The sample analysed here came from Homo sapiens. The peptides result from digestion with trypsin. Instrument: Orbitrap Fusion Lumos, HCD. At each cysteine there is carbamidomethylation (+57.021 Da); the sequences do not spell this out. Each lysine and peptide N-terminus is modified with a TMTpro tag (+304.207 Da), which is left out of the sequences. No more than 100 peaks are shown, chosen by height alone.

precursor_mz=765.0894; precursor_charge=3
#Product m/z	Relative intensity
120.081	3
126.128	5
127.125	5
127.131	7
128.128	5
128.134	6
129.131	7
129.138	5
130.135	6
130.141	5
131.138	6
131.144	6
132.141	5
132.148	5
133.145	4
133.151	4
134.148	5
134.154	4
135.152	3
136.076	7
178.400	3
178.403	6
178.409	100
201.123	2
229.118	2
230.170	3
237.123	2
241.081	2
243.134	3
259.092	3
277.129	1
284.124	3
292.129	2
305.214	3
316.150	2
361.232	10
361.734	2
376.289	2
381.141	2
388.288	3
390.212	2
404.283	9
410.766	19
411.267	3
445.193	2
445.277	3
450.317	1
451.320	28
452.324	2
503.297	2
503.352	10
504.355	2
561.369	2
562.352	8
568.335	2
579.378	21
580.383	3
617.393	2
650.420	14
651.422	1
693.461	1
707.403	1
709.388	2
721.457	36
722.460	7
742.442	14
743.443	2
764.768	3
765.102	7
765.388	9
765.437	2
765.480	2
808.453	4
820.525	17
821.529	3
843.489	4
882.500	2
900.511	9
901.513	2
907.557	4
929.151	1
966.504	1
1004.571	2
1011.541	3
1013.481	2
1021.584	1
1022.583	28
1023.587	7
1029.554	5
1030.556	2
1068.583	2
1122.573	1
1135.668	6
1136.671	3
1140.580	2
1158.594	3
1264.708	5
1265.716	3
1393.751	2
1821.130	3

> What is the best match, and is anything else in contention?
VVFAVSDLEEGTYQK
Estimated probability: 99%

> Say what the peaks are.
- 451.320: y1
- 579.378: y2
- 742.442: y3
- 843.489: y4
- 900.511: y5
- 1029.554: y6
- 1158.594: y7
- 404.283: b1
- 503.352: b2
- 650.420: b3
- 721.457: b4
- 820.525: b5
- 907.557: b6
- 1022.583: b7
- 1135.668: b8
- 1264.708: b9
- 1393.751: b10
- 561.369: y2-H2O
- 562.352: y2-NH3
- 882.500: y5-H2O
- 1011.541: y6-H2O
- 1140.580: y7-H2O
- 1004.571: b7-H2O
- 376.289: a1
- 693.461: a4
- 201.123: int. DL-CO
- 229.118: int. DL
- 241.081: int. EE-H2O
- 243.134: int. LE
- 259.092: int. EE
- 292.129: int. YQ
- 316.150: int. SDL
- 445.193: int. SDLE
- 120.081: imm F
- 136.076: imm Y
- 305.214: intact tag
- 126.128: reporter
- 127.125: reporter
- 127.131: reporter
- 128.128: reporter
- 128.134: reporter
- 129.131: reporter
- 129.138: reporter
- 130.135: reporter
- 130.141: reporter
- 131.138: reporter
- 131.144: reporter
- 132.141: reporter
- 132.148: reporter
- 133.145: reporter
- 133.151: reporter
- 134.148: reporter
- 134.154: reporter
- 135.152: reporter
- 452.324: y1 M+1
- 504.355: b2 M+1
- 580.383: y2 M+1
- 651.422: b3 M+1
- 722.460: b4 M+1
- 743.443: y3 M+1
- 821.529: b5 M+1
- 901.513: y5 M+1
- 1023.587: b7 M+1
- 1030.556: y6 M+1
- 1136.671: b8 M+1
- 1265.716: b9 M+1